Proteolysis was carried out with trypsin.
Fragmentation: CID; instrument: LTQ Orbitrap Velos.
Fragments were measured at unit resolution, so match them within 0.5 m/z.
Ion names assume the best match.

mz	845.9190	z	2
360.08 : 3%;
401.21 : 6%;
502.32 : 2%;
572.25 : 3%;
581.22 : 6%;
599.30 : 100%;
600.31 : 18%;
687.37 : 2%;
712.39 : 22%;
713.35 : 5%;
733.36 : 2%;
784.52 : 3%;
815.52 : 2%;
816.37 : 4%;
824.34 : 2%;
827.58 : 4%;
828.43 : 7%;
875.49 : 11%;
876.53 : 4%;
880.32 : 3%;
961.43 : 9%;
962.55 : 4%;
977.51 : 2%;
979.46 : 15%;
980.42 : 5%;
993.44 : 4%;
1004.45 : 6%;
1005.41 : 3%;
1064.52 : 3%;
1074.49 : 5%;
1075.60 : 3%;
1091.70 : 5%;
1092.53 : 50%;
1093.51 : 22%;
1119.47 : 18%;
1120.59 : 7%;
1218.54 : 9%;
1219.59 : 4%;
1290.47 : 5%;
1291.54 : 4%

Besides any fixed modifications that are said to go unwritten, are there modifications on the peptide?
No reportable modification.

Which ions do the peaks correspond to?
401.21 -> y3; 502.32 -> y4; 599.30 -> y5; 712.39 -> y6; 875.49 -> y7; 1004.45 -> y8; 1119.47 -> y9; 1218.54 -> y10; 360.08 -> b3; 572.25 -> b5; 687.37 -> b6; 816.37 -> b7; 979.46 -> b8; 1092.53 -> b9; 581.22 -> y5-H2O; 961.43 -> b8-H2O; 1074.49 -> b9-H2O; 1064.52 -> a9; 600.31 -> y5 M+1; 713.35 -> y6 M+1; 876.53 -> y7 M+1; 962.55 -> b8-H2O M+1; 980.42 -> b8 M+1; 1005.41 -> y8 M+1; 1075.60 -> b9-H2O M+1; 1093.51 -> b9 M+1; 1120.59 -> y9 M+1; 1219.59 -> y10 M+1

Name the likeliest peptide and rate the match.
LMDIVDEYIPTPER (very strong)

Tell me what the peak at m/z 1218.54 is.
mz=1218.54; ion=y10; description=the last 10 residues (VDEYIPTPER), charge 1+

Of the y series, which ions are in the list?
y3, y4, y5, y6, y7, y8, y9 and y10.